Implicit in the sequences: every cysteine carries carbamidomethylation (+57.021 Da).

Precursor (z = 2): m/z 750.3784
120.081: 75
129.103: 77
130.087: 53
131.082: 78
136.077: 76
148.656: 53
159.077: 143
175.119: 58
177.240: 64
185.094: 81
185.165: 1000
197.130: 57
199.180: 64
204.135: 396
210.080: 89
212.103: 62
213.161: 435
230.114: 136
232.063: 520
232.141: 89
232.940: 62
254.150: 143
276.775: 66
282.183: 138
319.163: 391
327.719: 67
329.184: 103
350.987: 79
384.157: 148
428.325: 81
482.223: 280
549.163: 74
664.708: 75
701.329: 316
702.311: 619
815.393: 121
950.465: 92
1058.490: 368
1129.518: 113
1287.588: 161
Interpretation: VLSAAGDALGYYN[Deamidated]GK
Chance of being right: 99%
Modified residues: deamidation on N13 | Explained intensity: 67% | Cleavages seen: 8 of 14 | Protein match: ADP-ribosylhydrolase ARH1 (ADPRH, P54922) | Location: 9-23 | Protein's organism: Homo sapiens | Observed mass: 1498.742 Da | Order not fixed by the main ion series: V1-L2, S3-A4, G6-A8, G10-Y11, G14-K15
Marked peaks:
120.081: 75 "?"
129.103: 77 "y(1)-H2O"
130.087: 53 "y(1)-NH3"
131.082: 78 "int. SA-CO"
136.077: 76 "imm Y"
148.656: 53 "?"
159.077: 143 "int. SA"
175.119: 58 "?"
177.240: 64 "?"
185.094: 81 "?"
185.165: 1000 "a(2)"
197.130: 57 "?"
199.180: 64 "?"
204.135: 396 "y(2)"
210.080: 89 "?"
212.103: 62 "int. SAA-H2O"
213.161: 435 "b(2)"
230.114: 136 "int. SAA"
232.063: 520 "?"
232.141: 89 "?"
232.940: 62 "?"
254.150: 143 "?"
276.775: 66 "?"
282.183: 138 "b(3)-H2O"
319.163: 391 "y(3)"
327.719: 67 "?"
329.184: 103 "?"
350.987: 79 "?"
384.157: 148 "int. GYY"
428.325: 81 "?"
482.223: 280 "y(4)"
549.163: 74 "?"
664.708: 75 "?"
701.329: 316 "?"
702.311: 619 "y(6)"
815.393: 121 "y(7)"
950.465: 92 "?"
1058.490: 368 "y(10)"
1129.518: 113 "y(11)"
1287.588: 161 "y(13)"

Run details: The sample was taken from Homo sapiens. Ions fragmented via HCD.